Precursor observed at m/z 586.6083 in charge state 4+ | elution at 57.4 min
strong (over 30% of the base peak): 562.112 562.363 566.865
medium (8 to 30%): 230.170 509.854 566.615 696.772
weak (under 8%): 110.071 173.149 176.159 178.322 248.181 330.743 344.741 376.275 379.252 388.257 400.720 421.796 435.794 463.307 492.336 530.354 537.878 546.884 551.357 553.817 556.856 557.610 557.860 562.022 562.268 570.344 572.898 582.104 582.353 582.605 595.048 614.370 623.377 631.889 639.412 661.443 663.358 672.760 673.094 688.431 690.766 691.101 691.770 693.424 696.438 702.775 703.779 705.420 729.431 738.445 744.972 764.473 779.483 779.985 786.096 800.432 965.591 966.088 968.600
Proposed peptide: [+229.1629]-TK[+229.1629]S[+79.9663]LLEDK[+229.1629]VVSK[+229.1629] [95%]
Chemical formula: C91[13C]16H188N19[15N]4O31P
Theoretical neutral mass: 2342.3997 Da
Error: +1.9 ppm
Share of listed intensity explained: 57%
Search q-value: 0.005
Residues whose order the peaks leave open: T1-K2, E6-D7
Explained peaks: 230.170 [whole tag] | 344.741 [b2(2+)] | 376.275 [y1] | 379.252 [b3-H3PO4(2+)] | 435.794 [b4-H3PO4(2+)] | 463.307 [y2] | 492.336 [b5-H3PO4(2+)] | 509.854 [y5(2+)] | 556.856 [b6-H3PO4(2+)] | 562.112 [precursor-H3PO4(4+)] | 562.363 [precursor-H3PO4(4+) isotope] | 582.104 [precursor-H2O(4+)] | 582.353 [precursor-NH3(4+)] | 582.605 [precursor-NH3(4+) isotope] | 614.370 [b7-H3PO4(2+)] | 623.377 [y7-NH3(2+)] | 631.889 [y7(2+)] | 661.443 [y4] | 663.358 [b7(2+)] | 688.431 [y8(2+)] | 744.972 [y9(2+)] | 779.483 [y10-H3PO4(2+)] | 779.985 [y10-H3PO4(2+) isotope]

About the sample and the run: Sample from Mus musculus. Experimental condition: strain: C57BL/6J; material: quadriceps muscle; extract: TiO2 phosphopeptide enrichment (acetyl-lysine flow-through); sex: female; mixed groups: young, aged, aged + Corylin, pooled reference. Proteolysis: trypsin. What were the spectra measured on? Orbitrap Fusion Lumos.